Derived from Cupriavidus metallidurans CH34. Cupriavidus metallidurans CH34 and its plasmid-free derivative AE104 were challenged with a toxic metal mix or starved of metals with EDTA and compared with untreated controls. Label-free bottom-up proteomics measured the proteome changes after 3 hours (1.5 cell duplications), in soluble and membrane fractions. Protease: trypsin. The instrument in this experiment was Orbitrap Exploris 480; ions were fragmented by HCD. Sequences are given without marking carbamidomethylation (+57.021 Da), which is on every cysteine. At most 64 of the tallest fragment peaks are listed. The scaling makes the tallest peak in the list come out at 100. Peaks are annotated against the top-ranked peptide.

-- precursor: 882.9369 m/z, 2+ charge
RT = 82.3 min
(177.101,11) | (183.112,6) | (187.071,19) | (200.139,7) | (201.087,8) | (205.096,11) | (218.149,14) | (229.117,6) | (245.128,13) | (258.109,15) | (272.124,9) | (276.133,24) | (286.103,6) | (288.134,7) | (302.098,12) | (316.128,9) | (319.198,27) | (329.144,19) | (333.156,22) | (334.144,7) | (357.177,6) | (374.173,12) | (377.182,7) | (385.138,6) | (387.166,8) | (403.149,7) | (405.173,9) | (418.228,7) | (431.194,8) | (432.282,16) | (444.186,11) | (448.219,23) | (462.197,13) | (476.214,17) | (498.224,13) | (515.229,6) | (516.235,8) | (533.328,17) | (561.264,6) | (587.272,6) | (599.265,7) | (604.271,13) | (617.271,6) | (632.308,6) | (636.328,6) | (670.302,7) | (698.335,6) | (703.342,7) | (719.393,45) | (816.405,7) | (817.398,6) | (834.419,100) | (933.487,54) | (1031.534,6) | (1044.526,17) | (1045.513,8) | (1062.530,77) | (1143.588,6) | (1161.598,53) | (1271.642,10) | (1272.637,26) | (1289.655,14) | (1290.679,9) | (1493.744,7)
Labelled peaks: 218.149 = y2, 319.198 = y3, 432.282 = y4, 533.328 = y5, 719.393 = y7, 834.419 = y8, 933.487 = y9, 1062.530 = y10, 1161.598 = y11, 1289.655 = y12, 1493.744 = y14, 272.124 = b3, 329.144 = b4, 476.214 = b5, 604.271 = b6, 703.342 = b7, 200.139 = y2-H2O, 816.405 = y8-H2O, 817.398 = y8-NH3, 1044.526 = y10-H2O, 1045.513 = y10-NH3, 1143.588 = y11-H2O, 1271.642 = y12-H2O, 1272.637 = y12-NH3, 636.328 = y12-H2O++, 448.219 = a5, 177.101 = internal GF-CO, 187.071 = internal EG, 201.087 = internal AE, 205.096 = internal GF, 229.117 = internal VE, 258.109 = internal AEG, 276.133 = internal FQ, 302.098 = internal N[Deamidated]GE, 333.156 = internal GFQ, 357.177 = internal QVE, 405.173 = internal AEGF, 462.197 = internal EGFQ
Top hit: AAEGFQVEVN[Deamidated]GETLTAK
Estimated confidence: almost certain
Chemical formula: C76H121N19O29
Monoisotopic mass: 1763.8578 Da
From protein: Dihydrolipoyl dehydrogenase (odhL, Q1LLP9)
Protein's organism: Cupriavidus metallidurans
Stretches of unproven order: A1-E3, G11-E12, A16-K17